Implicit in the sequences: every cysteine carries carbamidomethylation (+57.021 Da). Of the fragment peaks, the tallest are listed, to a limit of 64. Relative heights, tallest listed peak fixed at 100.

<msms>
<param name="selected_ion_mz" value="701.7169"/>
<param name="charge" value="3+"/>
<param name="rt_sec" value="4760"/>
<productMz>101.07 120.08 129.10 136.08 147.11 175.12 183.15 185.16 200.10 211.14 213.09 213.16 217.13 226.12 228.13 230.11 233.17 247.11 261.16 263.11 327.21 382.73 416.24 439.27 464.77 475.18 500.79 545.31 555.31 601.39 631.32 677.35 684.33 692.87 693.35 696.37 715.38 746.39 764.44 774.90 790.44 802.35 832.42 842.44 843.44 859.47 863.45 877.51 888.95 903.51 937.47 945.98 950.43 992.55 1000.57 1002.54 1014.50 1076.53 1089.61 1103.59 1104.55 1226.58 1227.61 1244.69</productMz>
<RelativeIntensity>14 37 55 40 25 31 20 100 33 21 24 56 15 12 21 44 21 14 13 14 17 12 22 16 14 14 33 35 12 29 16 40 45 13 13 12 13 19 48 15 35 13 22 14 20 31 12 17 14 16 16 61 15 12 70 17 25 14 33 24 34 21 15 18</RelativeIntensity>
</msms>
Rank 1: FIEKNNLPFPLIADTDKK (90%)
Modifications: none
Formula: C98H155N23O28
Calculated mass: 2102.1412 Da
Precursor mass error: -5.9 ppm
Precursor neutral mass: 2102.129 Da
Order not shown by the fragments: F1-I2, E3-N6, P8-F9, A13-K17
Fragment matches: 147.11 (y1); 677.35 (y6); 790.44 (y7); 903.51 (y8); 1000.57 (y9); 500.79 (y9^2); 1244.69 (y11); 261.16 (b2); 746.39 (b6); 859.47 (b7); 1103.59 (b9); 129.10 (y1-H2O); 842.44 (b7-NH3); 233.17 (a2); 120.08 (imm(F))
Looks chimeric with: VINLDKDSEPDIYNAIKR [z=3] - 175.12 (y1); 213.16 (b2); 764.44 (y6); 992.55 (y8); 1089.61 (y9); 1226.58 (b11)

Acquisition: Protease used: trypsin. The measurements used Orbitrap Exploris 480 as the mass spectrometer and HCD for fragmentation.